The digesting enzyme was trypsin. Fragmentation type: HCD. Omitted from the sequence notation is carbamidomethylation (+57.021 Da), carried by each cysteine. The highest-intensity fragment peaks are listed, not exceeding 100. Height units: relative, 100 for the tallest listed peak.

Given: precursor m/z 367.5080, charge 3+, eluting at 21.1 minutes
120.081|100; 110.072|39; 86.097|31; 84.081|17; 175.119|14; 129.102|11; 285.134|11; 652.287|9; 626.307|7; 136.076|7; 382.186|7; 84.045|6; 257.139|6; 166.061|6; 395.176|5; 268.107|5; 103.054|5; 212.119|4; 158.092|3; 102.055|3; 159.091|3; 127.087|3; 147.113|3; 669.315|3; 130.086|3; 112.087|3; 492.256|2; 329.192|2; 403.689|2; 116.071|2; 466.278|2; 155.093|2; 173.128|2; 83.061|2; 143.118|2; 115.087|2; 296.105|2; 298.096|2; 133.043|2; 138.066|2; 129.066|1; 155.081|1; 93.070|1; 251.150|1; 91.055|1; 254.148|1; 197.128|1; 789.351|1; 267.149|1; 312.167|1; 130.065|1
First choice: FFHCYK[Carbamyl]R, probable
Molecular formula: C51H69N15O11S
Monoisotopic mass: 1099.5022 Da
Explained intensity: 60%
Cleavages seen: 3 of 6
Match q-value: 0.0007
Stretches of unproven order: C4-K6
Matched peaks:
imm H 110.07
imm R-17 112.09
imm F 120.08
imm C(cam) 133.04
imm Y 136.08
y1-17 158.09
y1 175.12
int. FH-28 257.14
a2 267.15
int. FH 285.13
int. HC 298.10
y2-17 329.19
y5-17^2+ 395.18
y5^2+ 403.69
y3-17 492.26
y4-17 652.29
y4 669.32
y5-17 789.35